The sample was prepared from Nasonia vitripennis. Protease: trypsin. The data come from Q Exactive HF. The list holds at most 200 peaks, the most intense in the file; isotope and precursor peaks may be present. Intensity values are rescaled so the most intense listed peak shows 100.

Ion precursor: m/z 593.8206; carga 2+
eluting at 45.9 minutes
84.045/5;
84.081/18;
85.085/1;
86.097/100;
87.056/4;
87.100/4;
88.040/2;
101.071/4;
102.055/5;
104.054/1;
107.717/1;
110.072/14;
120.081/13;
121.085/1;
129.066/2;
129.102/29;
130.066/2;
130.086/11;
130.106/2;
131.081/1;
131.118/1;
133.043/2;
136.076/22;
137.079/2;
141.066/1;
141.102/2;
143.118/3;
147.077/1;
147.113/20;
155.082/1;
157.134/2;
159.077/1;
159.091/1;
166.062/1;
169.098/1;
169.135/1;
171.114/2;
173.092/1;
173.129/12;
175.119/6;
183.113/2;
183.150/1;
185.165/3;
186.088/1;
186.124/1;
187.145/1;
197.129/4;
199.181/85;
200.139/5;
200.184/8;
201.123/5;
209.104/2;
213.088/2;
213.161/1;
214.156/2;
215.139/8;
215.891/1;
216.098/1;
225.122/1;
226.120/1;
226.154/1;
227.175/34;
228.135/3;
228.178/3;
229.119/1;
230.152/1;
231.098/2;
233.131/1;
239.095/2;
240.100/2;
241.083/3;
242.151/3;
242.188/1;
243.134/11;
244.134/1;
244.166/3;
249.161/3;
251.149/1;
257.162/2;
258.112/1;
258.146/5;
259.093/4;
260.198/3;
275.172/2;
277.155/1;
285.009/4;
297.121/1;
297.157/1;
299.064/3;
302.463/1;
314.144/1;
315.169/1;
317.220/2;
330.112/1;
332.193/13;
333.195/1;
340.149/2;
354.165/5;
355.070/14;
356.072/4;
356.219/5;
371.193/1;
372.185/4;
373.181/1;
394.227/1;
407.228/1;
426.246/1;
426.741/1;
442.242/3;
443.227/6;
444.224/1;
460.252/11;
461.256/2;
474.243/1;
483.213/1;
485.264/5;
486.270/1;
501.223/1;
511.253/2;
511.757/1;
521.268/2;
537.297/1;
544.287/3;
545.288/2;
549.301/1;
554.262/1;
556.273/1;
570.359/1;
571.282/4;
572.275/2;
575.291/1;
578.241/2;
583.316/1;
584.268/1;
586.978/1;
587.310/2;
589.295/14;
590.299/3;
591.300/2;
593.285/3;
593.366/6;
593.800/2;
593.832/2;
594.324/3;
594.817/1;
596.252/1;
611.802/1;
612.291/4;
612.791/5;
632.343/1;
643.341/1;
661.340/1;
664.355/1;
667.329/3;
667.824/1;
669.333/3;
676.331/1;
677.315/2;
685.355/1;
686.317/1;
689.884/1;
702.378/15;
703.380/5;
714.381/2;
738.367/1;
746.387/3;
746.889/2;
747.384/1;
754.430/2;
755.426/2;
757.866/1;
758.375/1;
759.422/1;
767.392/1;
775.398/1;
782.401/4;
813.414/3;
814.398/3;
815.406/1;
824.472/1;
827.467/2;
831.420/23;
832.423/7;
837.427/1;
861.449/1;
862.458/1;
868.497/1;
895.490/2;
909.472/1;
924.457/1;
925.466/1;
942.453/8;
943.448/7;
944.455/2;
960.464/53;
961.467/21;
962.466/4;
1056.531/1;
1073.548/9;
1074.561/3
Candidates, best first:
* LLEELEQGQK (confidence 0.99)
Chemical formula: C51H87N13O19 | Calculated mass: 1185.6241 Da | Intensity explained: 66% | Bond coverage: 9 of 9 | Taxon: Nasonia vitripennis | Precursor neutral mass: 1185.627 Da | Residues whose order the peaks leave open: none
Fragment ions: 147.113 is y1, 275.172 is y2, 332.193 is y3, 460.252 is y4, 589.295 is y5, 702.378 is y6, 831.420 is y7, 960.464 is y8, 1073.548 is y9, 227.175 is b2, 356.219 is b3, 485.264 is b4, 129.102 is y1-H2O, 130.086 is y1-NH3, 257.162 is y2-H2O, 258.146 is y2-NH3, 315.169 is y3-NH3, 442.242 is y4-H2O, 443.227 is y4-NH3, 571.282 is y5-H2O, 685.355 is y6-NH3, 813.414 is y7-H2O, 814.398 is y7-NH3, 942.453 is y8-H2O, 1056.531 is y9-NH3, 199.181 is a2, 186.088 is internal QG, 215.139 is internal LE-CO, 225.122 is internal LE-H2O, 231.098 is internal EE-CO, 241.083 is internal EE-H2O, 243.134 is internal LE, 259.093 is internal EE, 314.144 is internal QGQ, 371.193 is internal LEQ, 501.223 is internal EELE, 84.045 is immonium E-H2O, 84.081 is immonium K-NH3, 86.097 is immonium L/I, 101.071 is immonium Q, 102.055 is immonium E, 85.085 is immonium K-NH3 isotope, 87.100 is immonium L/I isotope, 130.106 is y1-H2O isotope, 200.184 is a2 isotope, 228.178 is b2 isotope, 333.195 is y3 isotope, 461.256 is y4 isotope, 486.270 is b4 isotope, 590.299 is y5 isotope, 591.300 is y5 2nd isotope, 703.380 is y6 isotope, 815.406 is y7-NH3 isotope, 832.423 is y7 isotope, 943.448 is y8-H2O isotope, 944.455 is y8-H2O 2nd isotope, 961.467 is y8 isotope, 962.466 is y8 2nd isotope